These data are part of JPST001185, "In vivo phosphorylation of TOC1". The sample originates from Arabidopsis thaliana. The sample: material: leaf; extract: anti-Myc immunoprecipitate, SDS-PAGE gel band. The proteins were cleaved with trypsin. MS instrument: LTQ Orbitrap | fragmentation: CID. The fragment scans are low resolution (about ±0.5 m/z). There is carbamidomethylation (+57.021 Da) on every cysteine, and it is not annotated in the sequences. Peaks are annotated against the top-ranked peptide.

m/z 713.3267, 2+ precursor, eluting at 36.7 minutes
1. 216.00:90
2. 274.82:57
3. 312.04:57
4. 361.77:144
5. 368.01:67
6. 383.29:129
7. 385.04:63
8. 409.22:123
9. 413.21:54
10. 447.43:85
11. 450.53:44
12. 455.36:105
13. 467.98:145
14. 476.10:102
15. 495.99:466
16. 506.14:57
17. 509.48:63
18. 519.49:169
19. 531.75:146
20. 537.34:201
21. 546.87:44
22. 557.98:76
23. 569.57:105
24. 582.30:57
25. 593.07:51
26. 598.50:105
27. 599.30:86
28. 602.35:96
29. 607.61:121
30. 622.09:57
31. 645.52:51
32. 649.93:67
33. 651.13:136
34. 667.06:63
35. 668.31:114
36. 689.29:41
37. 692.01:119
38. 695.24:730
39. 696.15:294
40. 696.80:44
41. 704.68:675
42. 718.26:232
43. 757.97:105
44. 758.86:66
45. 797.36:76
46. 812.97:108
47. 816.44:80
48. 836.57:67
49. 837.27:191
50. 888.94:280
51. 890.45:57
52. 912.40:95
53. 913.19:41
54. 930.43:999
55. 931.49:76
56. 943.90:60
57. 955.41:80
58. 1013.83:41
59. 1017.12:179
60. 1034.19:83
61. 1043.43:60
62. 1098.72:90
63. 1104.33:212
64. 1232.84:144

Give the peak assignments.
y3 (409.22) | y5 (537.34) | y6 (668.31) | y8 (930.43) | y9 (1043.43) | y10^2 (557.98) | b3 (312.04) | b4 (383.29) | b5 (495.99) | b11 (1104.33) | y7-H2O (797.36) | y8-H2O (912.40) | precursor-H2O^2 (704.68) | y8 M+1 (931.49)

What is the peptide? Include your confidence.
(pyro)-QAEAIDFMGASFR
Confidence: near certain, 99%

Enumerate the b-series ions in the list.
b3, b4, b5 and b11.

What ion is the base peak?
At m/z 930.43 the ion is y8, which denotes the last 8 residues (DFMGASFR), charge 1+.

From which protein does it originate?
Two-component response regulator-like APRR5 (APRR5, Q6LA42), residues 262 to 274; it is shared, with other genes numbering 3.